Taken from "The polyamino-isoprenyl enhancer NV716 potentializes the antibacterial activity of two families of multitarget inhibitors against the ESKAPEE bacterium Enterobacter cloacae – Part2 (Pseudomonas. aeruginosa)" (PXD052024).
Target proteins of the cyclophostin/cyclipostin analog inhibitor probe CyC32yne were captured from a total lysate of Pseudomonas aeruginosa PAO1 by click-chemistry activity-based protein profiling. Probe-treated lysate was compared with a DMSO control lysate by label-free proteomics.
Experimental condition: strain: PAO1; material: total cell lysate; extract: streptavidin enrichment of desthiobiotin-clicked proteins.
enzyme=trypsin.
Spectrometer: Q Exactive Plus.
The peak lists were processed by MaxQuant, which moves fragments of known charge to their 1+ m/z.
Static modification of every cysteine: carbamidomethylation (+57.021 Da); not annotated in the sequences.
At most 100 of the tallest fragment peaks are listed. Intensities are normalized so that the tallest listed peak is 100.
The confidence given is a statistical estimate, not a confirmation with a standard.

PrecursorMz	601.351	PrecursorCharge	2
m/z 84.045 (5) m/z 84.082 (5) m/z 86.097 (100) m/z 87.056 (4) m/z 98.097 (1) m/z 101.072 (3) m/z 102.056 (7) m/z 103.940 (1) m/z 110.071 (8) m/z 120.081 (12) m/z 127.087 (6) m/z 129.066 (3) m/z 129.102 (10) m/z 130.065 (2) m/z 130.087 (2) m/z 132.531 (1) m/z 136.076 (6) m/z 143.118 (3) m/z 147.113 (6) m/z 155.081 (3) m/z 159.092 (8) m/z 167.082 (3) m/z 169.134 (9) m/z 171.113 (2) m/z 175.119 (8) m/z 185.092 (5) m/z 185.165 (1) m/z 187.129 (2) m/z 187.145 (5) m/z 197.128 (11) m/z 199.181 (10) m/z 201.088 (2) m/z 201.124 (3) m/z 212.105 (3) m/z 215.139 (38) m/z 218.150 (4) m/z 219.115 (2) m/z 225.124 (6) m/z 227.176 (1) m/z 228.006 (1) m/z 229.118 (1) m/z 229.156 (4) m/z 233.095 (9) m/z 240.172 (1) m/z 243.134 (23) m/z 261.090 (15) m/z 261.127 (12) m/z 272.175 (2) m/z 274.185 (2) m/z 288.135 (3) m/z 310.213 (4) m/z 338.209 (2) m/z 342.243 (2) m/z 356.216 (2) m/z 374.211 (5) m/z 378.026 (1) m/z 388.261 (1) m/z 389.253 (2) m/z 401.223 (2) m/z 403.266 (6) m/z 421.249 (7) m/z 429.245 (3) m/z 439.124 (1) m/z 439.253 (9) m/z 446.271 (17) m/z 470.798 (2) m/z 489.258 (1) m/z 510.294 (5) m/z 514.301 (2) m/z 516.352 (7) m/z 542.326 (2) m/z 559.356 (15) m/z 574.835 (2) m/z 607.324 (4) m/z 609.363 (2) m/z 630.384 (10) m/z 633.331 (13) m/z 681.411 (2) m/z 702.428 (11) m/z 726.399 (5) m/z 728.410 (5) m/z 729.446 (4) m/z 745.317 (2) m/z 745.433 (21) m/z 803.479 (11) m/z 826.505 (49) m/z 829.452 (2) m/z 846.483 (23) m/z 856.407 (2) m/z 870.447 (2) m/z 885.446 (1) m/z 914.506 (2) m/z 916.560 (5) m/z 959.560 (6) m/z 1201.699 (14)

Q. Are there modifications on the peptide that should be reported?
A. Yes, it bears carbamylation on K8.

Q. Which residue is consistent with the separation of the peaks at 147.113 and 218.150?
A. The gap comes to 71.037. The residue that fits is alanine (A), residue mass 71.037.

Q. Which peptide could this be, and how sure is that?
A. {"ELLTWLGK[+43.0058]AK": "probable, 90%"}

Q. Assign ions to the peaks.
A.
* 147.11 = y1
* 218.15 = y2
* 389.25 = y3
* 446.27 = y4
* 559.36 = y5
* 745.43 = y6
* 846.48 = y7
* 959.56 = y8
* 243.13 = b2
* 356.22 = b3
* 129.10 = y1-H2O
* 130.09 = y1-NH3
* 201.12 = y2-NH3
* 429.25 = y4-NH3
* 542.33 = y5-NH3
* 728.41 = y6-NH3
* 829.45 = y7-NH3
* 225.12 = b2-H2O
* 338.21 = b3-H2O
* 439.25 = b4-H2O
* 102.06 = a1
* 215.14 = a2
* 1201.70 = p
* 143.12 = internal LG-CO
* 171.11 = internal LG
* 199.18 = internal LL-CO
* 227.18 = internal LL
* 288.14 = internal TW
* 514.30 = internal LLTW
* 84.05 = imm. E-H2O
* 84.08 = imm. K-NH3
* 86.10 = imm. L/I
* 159.09 = imm. W

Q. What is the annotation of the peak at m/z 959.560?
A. The ion observed at m/z 959.560 is y8. It represents the last 8 residues (LTWLGKAK), charge 1+.